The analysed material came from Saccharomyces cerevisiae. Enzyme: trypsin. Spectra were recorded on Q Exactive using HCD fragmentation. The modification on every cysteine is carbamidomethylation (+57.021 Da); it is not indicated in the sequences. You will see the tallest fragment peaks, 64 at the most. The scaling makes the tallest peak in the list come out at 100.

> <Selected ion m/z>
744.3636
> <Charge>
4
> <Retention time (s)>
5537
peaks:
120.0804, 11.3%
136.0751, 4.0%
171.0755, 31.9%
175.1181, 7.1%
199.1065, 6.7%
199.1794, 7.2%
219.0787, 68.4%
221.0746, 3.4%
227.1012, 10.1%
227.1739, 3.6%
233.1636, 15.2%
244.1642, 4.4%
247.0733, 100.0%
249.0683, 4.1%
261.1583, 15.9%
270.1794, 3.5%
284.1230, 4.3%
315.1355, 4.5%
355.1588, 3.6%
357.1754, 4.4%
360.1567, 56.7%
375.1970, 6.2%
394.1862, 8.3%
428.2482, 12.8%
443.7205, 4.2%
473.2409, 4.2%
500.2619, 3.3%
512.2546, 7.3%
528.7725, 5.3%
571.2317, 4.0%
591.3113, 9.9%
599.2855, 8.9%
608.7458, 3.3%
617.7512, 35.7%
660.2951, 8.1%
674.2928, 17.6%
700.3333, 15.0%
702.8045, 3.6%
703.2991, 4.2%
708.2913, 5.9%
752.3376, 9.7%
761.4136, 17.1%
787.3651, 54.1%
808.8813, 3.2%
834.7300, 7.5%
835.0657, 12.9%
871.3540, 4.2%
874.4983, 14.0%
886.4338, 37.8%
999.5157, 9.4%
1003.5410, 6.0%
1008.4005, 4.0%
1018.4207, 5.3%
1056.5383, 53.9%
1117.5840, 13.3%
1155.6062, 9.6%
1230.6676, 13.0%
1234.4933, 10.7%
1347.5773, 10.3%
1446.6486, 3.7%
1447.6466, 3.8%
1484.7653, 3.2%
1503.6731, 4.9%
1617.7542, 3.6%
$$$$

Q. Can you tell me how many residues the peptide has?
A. A total of 27 residues.

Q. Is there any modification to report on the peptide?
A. Negative.

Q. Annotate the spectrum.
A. 120.0804 -> Imm-F, 136.0751 -> Imm-Y, 175.1181 -> y1, 199.1065 -> int(PE-CO), 199.1794 -> int(LL-CO), 219.0787 -> a2, 227.1012 -> int(PE), 227.1739 -> int(LL), 247.0733 -> b2, 270.1794 -> int(LVG), 284.1230 -> int(PEG), 355.1588 -> int(PEGA), 360.1567 -> b3, 375.1970 -> y3, 394.1862 -> y7++, 443.7205 -> y8++, 473.2409 -> b4, 500.2619 -> y9++, 512.2546 -> y4, 528.7725 -> y10++, 571.2317 -> int(PEGATD), 599.2855 -> y5, 700.3333 -> y6, 787.3651 -> y7, 834.7300 -> y23+++, 835.0657 -> y23+++ 13C, 886.4338 -> y8, 999.5157 -> y9, 1056.5383 -> y10, 1155.6062 -> y11, 1484.7653 -> y14

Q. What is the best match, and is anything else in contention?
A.
- DMLLPEGATDHYFTDLVGLVSTSHAER, 99%

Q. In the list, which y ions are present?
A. y1, y3, y4, y5, y6, y7, y8, y9, y10, y11, y14 and y23.

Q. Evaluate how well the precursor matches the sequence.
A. The theoretical value, m/z 744.3617, yields a relative error of +2.5 ppm.

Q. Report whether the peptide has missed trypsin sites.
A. Zero.

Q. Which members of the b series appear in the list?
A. b2, b3 and b4.